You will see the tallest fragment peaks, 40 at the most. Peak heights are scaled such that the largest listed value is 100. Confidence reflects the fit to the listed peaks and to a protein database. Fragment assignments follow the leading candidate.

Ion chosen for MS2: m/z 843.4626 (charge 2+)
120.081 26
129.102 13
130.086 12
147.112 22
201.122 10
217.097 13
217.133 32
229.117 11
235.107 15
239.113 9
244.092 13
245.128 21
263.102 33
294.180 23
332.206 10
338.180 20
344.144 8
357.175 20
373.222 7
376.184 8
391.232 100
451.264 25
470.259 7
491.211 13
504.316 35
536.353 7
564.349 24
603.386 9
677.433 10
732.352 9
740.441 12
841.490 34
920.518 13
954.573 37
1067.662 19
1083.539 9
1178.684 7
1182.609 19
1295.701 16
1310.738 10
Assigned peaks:
147.112: y1 +K
294.180: y2 +F
391.232: y3 +P
504.316: y4 +L
603.386: y5 +V
740.441: y6 +H
841.490: y7 +T
954.573: y8 +I
1067.662: y9 +L
1310.738: y11 +DQ
263.102: b2 +FD
376.184: b3 +L
491.211: b4 +D
732.352: b6 +QL
1083.539: b9 +ITH
1182.609: b10 +V
1295.701: b11 +L
129.102: y1-18
130.086: y1-17
373.222: y3-18
1178.684: y10-17
235.107: a2
201.122: internal-DL-28
217.133: internal-PF-28
229.117: internal-DL
239.113: internal-TH
244.092: internal-DQ
245.128: internal-PF
338.180: internal-THV
344.144: internal-DLD
357.175: internal-LDQ
451.264: internal-ITHV
470.259: internal-LDQL
120.081: Imm-F
Candidate peptides: {"FDLDQLITHVLPFK": 0.99}
Mods: none; Theoretical neutral mass: 1684.9188 Da; Precursor mass error: -4.9 ppm; Intensity explained: 90%; Bonds covered: 12 of 13; Organism: Homo sapiens

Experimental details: The sample was obtained from Homo sapiens. Cleavage enzyme: trypsin. The peptide ions were fragmented by HCD.